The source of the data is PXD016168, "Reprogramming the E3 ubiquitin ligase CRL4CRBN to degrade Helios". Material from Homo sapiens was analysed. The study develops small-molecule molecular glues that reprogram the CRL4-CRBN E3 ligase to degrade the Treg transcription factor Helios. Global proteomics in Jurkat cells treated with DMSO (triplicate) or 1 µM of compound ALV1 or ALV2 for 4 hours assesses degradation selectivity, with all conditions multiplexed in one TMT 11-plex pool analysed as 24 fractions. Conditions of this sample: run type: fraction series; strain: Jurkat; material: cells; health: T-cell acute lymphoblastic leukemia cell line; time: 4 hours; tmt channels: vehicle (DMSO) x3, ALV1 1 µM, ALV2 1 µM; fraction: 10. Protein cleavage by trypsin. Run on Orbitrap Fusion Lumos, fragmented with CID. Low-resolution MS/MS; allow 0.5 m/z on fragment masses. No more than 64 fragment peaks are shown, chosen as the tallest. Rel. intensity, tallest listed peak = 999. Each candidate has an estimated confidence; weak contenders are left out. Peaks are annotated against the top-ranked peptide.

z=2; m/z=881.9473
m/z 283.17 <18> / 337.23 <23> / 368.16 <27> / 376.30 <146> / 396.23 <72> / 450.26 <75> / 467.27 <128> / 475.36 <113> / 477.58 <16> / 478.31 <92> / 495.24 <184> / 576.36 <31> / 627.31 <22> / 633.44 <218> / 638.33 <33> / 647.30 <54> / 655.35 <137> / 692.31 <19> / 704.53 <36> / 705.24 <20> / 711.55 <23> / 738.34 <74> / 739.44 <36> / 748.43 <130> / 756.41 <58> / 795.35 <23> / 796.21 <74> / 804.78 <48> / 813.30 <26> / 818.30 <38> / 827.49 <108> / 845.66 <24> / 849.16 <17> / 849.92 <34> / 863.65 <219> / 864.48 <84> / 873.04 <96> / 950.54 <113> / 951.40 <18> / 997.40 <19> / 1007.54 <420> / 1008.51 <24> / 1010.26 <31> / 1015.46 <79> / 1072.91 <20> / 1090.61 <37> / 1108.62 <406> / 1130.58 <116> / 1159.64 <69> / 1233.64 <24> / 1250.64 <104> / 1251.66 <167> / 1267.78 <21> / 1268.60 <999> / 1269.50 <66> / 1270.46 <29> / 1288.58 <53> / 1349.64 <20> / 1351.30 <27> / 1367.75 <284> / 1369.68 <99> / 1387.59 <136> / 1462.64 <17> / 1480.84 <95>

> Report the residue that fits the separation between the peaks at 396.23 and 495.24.
Taking the difference yields 99.01, in agreement with valine (V), residue mass 99.07.

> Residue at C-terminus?
That is lysine (K).

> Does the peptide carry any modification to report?
Yes. Modification entry: carbamidomethylation on C6 and a TMT 6/10/11-plex tag on K15.

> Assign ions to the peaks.
376.30: y1 +K(+229.16); 475.36: y2 +V; 576.36: y3 +T; 633.44: y4 +G; 748.43: y5 +D; 863.65: y6 +D; 950.54: y7 +S; 1007.54: y8 +G; 1108.62: y9 +T; 1268.60: y10 +C(+57.02); 1367.75: y11 +V; 1480.84: y12 +L; 283.17: b3 +GPQ; 396.23: b4 +L; 495.24: b5 +V; 655.35: b6 +C(+57.02); 756.41: b7 +T; 813.30: b8 +G; 1015.46: b10 +SD; 1130.58: b11 +D; 1288.58: b13 +GT; 1387.59: b14 +V; 1090.61: y9-H2O; 1250.64: y10-H2O; 1251.66: y10-NH3; 1349.64: y11-H2O; 478.31: b5-NH3; 638.33: b6-NH3; 738.34: b7-H2O; 795.35: b8-H2O; 997.40: b10-H2O; 1369.68: b14-H2O; 368.16: a4; 627.31: a6; 873.04: prec-H2O++; 864.48: y6 M+1; 951.40: y7 M+1; 1008.51: y8 M+1; 1269.50: y10 M+1

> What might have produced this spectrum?
GPQLVC(+57.02)TGSDDGTVK(+229.16)
Estimated probability: 0.99

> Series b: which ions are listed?
b3, b4, b5, b6, b7, b8, b10, b11, b13 and b14.

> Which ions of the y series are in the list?
y1, y2, y3, y4, y5, y6, y7, y8, y9, y10, y11 and y12.

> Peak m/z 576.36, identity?
Assignment for m/z 576.36: y3, i.e. the last 3 residues (TVK), charge 1+.